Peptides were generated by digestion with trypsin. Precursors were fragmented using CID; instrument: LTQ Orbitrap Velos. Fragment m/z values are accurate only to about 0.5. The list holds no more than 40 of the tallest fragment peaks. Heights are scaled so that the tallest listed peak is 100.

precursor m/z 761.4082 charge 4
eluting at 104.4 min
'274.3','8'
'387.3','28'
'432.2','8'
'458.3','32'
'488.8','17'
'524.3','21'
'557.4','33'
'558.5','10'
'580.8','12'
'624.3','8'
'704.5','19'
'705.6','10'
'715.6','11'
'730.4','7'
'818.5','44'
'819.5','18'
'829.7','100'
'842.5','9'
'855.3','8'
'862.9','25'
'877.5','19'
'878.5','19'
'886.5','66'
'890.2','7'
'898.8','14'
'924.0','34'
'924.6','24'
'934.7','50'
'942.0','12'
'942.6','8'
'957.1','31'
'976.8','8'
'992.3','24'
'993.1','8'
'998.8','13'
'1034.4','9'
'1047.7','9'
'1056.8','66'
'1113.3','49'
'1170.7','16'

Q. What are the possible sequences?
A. (itraq8)-DDEAAAVALSSLVHALDELNM(ox)VAIVR (99%)

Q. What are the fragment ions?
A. y2 274.3, y3 387.3, y4 458.3, b7²⁺ 488.8, b8²⁺ 524.3, y5 557.4, y5 isotope 558.5, b9²⁺ 580.8, b10²⁺ 624.3, y6 704.5, y6 isotope 705.6, y7 818.5, y7 isotope 819.5, b14²⁺ 842.5, y15²⁺ 855.3, b6 877.5, y16²⁺ 898.8, b16²⁺ 934.7, y17²⁺ 942.0, b17²⁺ 992.3, y18²⁺ 998.8, y19²⁺ 1034.4, b18-H2O²⁺ or b8 1047.7, b18²⁺ 1056.8, b19²⁺ 1113.3

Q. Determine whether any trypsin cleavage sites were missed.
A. None present.

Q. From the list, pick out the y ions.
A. y2, y3, y4, y5, y6, y7, y15, y16, y17, y18 and y19.